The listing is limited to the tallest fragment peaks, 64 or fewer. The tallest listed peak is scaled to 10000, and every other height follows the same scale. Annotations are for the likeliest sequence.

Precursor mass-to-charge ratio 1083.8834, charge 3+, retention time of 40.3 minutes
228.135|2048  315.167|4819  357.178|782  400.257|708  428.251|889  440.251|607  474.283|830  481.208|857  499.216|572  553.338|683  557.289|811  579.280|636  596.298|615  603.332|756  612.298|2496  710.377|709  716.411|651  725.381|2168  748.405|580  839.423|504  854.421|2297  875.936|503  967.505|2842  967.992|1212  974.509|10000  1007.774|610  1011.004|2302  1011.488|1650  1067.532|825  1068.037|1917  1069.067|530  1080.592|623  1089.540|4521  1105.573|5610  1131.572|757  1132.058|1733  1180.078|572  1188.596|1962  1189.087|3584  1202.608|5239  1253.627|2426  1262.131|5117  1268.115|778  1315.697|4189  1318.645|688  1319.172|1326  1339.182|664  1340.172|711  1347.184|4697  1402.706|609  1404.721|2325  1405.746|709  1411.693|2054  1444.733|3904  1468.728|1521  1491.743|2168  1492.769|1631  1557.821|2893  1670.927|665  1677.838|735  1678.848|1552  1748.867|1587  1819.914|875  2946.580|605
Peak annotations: 474.283 = y(3) | 603.332 = y(4) | 716.411 = y(5) | 1105.573 = y(8) | 1404.721 = y(11) | 1491.743 = y(12) | 1677.838 = y(13) | 839.423 = y(13) 2+ | 1748.867 = y(14) | 1819.914 = y(15) | 1011.004 = y(17) 2+ | 1067.532 = y(18) 2+ | 1131.572 = y(19) 2+ | 1188.596 = y(20) 2+ | 1262.131 = y(21) 2+ | 1318.645 = y(22) 2+ | 1347.184 = y(23) 2+ | 1411.693 = y(24) 2+ | 315.167 = b(3) | 428.251 = b(4) | 557.289 = b(5) | 1180.078 = y(20)-NH3 2+ | 1253.627 = y(21)-NH3 2+ | 1402.706 = y(24)-H2O 2+ | 596.298 = b(6)-H2O | 710.377 = b(7)-NH3 | 400.257 = a(4) | 357.178 = internal-NLE | 1068.037 = y(18) 2+ M+1 | 1189.087 = y(20) 2+ M+1
Suggested sequence: SLNLEGIFNQLSNAAWSGNKPYELEWLR
ID confidence: firm, 99%
PTMs: none; Precursor error: +0.9 ppm; Backbone bonds with an ion: 18 of 27; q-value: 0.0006; Protein: 2,3,4,5-tetrahydropyridine-2,6-dicarboxylate N-succinyltransferase (dapD, O25343); Location: 166-193; Taxon: Helicobacter pylori; Order taken from the database: S1-N3, S12-N13, G18-K20, P21-E23, W26-R28

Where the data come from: Conditions of this sample: organism: Helicobacter pylori. For digestion, trypsin was used.